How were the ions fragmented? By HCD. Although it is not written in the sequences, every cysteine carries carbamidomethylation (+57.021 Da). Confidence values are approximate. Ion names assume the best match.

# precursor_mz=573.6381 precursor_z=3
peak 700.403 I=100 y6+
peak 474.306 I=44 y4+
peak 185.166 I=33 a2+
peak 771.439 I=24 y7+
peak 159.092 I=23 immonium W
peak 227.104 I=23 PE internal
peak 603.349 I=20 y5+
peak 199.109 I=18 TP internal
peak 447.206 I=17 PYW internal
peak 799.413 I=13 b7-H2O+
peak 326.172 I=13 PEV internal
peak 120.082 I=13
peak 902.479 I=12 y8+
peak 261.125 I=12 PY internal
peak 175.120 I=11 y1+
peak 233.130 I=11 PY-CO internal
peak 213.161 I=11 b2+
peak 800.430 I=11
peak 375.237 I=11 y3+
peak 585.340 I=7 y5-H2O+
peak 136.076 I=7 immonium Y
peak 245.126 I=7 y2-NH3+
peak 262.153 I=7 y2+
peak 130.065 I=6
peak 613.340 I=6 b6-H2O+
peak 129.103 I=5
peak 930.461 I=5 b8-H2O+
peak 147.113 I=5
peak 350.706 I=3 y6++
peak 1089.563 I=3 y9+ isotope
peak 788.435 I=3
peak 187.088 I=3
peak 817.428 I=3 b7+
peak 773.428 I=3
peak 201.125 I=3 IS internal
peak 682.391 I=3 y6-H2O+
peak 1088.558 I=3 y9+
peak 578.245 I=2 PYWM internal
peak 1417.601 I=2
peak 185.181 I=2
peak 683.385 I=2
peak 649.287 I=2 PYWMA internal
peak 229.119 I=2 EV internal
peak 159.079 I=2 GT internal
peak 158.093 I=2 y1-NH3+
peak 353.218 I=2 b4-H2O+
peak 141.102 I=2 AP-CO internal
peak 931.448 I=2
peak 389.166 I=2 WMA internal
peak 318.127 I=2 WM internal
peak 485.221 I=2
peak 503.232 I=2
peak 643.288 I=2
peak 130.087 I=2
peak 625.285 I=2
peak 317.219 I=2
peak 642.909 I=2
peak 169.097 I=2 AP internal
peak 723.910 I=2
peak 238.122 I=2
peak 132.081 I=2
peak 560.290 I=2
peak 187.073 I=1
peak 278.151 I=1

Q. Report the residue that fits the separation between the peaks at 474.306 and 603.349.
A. The difference is 129.043, which corresponds to glutamate (E), residue mass 129.043.

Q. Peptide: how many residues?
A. Length: 15 residues.

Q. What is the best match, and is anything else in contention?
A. LVGTPYWMAPEVISR (99%)